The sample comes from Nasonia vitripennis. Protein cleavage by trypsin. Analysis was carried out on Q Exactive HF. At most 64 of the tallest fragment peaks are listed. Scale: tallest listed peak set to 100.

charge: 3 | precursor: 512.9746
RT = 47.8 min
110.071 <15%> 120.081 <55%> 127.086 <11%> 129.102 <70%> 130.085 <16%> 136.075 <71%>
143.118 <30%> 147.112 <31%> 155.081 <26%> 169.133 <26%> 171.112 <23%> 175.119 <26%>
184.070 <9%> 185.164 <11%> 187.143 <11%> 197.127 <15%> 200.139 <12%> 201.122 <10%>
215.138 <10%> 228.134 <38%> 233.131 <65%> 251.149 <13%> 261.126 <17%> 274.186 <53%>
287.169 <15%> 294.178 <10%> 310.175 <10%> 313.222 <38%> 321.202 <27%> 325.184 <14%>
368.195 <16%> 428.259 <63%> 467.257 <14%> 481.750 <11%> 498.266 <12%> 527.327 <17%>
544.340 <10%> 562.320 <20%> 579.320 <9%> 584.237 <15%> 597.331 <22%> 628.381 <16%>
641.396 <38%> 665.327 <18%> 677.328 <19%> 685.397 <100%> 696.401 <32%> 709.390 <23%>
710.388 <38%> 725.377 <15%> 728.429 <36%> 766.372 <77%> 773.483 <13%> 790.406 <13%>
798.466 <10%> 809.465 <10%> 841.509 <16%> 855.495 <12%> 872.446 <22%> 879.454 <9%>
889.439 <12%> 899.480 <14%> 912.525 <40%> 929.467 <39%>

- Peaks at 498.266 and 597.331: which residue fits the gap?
  The separation is 99.065, consistent with valine (V) at residue mass 99.068.

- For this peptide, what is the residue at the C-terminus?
  Lysine (K).

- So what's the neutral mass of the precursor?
  1535.902 Da, obtained as 3 × (m/z − 1.00728).

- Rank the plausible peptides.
  KTPNGVVLSPVQLGK (prob. 99%)

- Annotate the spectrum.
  {"129.102": "y1-H2O", "130.085": "y1-NH3", "147.112": "y1", "310.175": "b3-NH3", "321.202": "y6²⁺", "498.266": "b5", "544.340": "y5", "579.320": "b6-H2O", "597.331": "b6", "641.396": "y6", "696.401": "b7", "728.429": "y7", "841.509": "y8"}

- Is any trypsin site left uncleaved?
  Number missed: 1, directly after K1.

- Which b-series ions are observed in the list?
  b5, b6 and b7.

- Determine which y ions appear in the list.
  y1, y5, y6, y7 and y8.

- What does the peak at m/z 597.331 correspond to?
  The ion b6 gives the peak at m/z 597.331; it corresponds to the first 6 residues (KTPNGV), charge 1+.